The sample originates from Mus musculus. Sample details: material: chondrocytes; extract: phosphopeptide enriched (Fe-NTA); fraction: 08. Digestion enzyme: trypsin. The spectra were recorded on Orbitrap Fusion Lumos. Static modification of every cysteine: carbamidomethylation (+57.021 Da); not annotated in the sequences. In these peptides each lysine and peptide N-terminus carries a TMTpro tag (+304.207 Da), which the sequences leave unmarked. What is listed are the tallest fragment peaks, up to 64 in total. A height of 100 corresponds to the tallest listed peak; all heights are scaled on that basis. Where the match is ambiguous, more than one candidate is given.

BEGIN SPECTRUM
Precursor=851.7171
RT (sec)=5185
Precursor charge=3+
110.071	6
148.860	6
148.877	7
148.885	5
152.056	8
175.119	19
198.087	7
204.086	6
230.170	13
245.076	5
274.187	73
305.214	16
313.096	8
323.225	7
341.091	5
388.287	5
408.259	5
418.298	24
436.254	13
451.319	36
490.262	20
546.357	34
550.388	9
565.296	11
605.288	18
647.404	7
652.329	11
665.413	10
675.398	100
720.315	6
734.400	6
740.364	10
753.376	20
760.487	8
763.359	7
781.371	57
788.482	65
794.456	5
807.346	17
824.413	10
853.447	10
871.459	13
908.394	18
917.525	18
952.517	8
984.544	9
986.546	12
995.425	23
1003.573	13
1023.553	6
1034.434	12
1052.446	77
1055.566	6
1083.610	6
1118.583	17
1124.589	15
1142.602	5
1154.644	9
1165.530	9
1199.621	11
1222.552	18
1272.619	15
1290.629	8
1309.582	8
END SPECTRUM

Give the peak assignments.
ion	m/z
y_1	175.119
y_2	274.187
y_4	490.262
y_5	605.288
y_6	720.315
y_7	807.346
y_8	908.394
y_9	995.425
y_10	1052.446
y_11	1165.530
y_12	1222.552
y_13	1309.582
b_1	418.298
b_2	546.357
b_3	675.398
b_4	788.482
b_5	917.525
y_10-18	1034.434
b_6-98	986.546
b_9-98	1290.629
a_3	647.404
a_4	760.487
intact tag	305.214

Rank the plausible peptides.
{"LQELES[+79.9663]CSGLGSTSDDTDVR": 0.95, "LQELESCS[+79.9663]GLGSTSDDTDVR": 0.05}